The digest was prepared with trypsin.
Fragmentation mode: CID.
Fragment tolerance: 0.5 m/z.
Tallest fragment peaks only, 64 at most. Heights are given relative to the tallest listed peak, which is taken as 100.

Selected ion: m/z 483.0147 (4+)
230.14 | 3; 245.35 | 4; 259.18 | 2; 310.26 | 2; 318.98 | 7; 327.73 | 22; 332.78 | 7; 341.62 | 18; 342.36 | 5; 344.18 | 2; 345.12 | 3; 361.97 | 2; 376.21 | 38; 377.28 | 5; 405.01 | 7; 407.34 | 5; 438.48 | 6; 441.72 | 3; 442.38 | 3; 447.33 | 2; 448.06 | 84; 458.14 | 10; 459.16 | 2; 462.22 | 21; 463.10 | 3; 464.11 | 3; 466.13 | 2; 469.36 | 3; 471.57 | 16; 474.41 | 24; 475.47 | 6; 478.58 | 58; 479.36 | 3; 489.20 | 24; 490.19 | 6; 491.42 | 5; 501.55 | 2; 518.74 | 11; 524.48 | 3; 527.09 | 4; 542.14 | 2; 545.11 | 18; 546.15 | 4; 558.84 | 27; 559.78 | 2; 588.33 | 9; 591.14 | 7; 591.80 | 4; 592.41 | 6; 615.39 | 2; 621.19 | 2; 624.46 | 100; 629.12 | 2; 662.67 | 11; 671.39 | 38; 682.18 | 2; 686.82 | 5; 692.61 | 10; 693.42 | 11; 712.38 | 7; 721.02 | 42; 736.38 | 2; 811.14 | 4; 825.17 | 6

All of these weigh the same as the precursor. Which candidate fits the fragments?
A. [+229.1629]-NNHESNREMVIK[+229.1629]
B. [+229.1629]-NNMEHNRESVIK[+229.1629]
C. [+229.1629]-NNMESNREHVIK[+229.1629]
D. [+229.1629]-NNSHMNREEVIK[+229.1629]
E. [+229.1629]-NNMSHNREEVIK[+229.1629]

D; [+229.1629]-NNSHMNREEVIK[+229.1629]. Matched ions (b and y): 15 for A, 14 for B, 14 for C, 25 for D and 20 for E.

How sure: almost certain
Peak labels:
b4 2+: 341.62
b1: 344.18
y1: 376.21
y1 isotope: 377.28
b9 3+: 448.06
b2: 458.14
b2 isotope: 459.16
y9 3+: 462.22
precursor-H2O 4+: 478.58
y2: 489.20
y2 isotope: 490.19
b11 3+: 518.74
b3: 545.11
b3 isotope: 546.15
y7 2+: 558.84
y3: 588.33
y8 2+: 624.46
b9-NH3 2+ or b9-H2O 2+: 662.67
b9 2+: 671.39
y9 2+: 692.61
b10 2+: 721.02
y10 2+: 736.38